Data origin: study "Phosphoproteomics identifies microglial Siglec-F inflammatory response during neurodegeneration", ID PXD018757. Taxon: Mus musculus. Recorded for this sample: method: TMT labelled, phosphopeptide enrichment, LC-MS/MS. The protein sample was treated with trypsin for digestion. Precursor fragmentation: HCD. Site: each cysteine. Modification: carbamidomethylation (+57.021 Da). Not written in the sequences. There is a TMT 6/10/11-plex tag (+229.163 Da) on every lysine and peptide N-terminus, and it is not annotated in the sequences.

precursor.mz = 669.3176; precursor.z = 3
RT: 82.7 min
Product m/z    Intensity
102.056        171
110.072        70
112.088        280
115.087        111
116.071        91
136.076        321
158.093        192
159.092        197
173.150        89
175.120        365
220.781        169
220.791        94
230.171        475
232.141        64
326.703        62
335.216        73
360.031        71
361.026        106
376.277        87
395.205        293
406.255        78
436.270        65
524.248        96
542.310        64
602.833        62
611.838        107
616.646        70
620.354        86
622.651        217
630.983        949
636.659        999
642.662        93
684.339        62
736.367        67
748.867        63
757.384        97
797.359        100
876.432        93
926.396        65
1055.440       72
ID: ERS[Phospho]LREESWEYGR [firm]
Mods: phosphorylation on S3
Formula: C80[13C]4H130N24[15N]O30P
Share of listed intensity explained: 55%
Protein match: Putative RNA-binding protein Luc7-like 1 (Luc7l, Q9CYI4)
Organism: Mus musculus
Measured neutral mass: 2004.931 Da
Marked peaks:
102.056,Imm-E
112.088,Imm-R-NH3
136.076,Imm-Y
158.093,y1-NH3
159.092,Imm-W
175.120,y1
230.171,whole tag
232.141,y2
395.205,y3
524.248,y4
636.659,parent-H3PO4^3+
757.384,b10-H3PO4^2+
797.359,y6
926.396,y7
1055.440,y8